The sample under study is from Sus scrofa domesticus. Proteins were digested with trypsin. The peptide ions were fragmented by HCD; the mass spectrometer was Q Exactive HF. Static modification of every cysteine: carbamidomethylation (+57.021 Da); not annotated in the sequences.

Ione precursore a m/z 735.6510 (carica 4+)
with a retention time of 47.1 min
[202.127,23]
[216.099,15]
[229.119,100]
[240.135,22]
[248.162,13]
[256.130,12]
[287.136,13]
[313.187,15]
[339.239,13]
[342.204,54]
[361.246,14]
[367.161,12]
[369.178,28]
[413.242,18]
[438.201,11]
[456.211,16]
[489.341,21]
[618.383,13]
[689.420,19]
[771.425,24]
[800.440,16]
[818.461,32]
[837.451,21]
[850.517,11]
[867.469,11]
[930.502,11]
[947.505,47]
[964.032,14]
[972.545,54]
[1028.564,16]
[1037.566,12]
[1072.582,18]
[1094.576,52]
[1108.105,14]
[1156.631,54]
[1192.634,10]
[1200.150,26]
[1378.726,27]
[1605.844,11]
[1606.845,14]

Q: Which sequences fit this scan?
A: {"DILAQSPAAEPLKNIGNLFEEAEKLTK": 0.99}

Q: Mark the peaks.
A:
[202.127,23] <unknown>
[216.099,15] <int. QS>
[229.119,100] <b2>
[240.135,22] <int. PAA>
[248.162,13] <y2>
[256.130,12] <int. SPA>
[287.136,13] <int. AQS>
[313.187,15] <int. LAQ>
[339.239,13] <int. PLK>
[342.204,54] <b3>
[361.246,14] <y3>
[367.161,12] <unknown>
[369.178,28] <int. PAAE>
[413.242,18] <b4>
[438.201,11] <unknown>
[456.211,16] <unknown>
[489.341,21] <y4>
[618.383,13] <y5>
[689.420,19] <y6>
[771.425,24] <y21+++>
[800.440,16] <y22+++>
[818.461,32] <y7>
[837.451,21] <unknown>
[850.517,11] <unknown>
[867.469,11] <unknown>
[930.502,11] <unknown>
[947.505,47] <y8>
[964.032,14] <y17-NH3++>
[972.545,54] <y17++>
[1028.564,16] <y18-NH3++>
[1037.566,12] <unknown>
[1072.582,18] <y19++>
[1094.576,52] <y9>
[1108.105,14] <y20++>
[1156.631,54] <y21++>
[1192.634,10] <unknown>
[1200.150,26] <y22++>
[1378.726,27] <y12>
[1605.844,11] <y14>
[1606.845,14] <y14 isotope>

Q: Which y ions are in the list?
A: y2, y3, y4, y5, y6, y7, y8, y9, y12, y14, y17, y19, y20, y21 and y22.

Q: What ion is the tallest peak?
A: The ion at m/z 229.119 is b2, corresponding to the first 2 residues (DI), charge 1+.

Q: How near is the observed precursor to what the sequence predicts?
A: The error is +3.3 ppm relative to the theoretical m/z of 735.6486.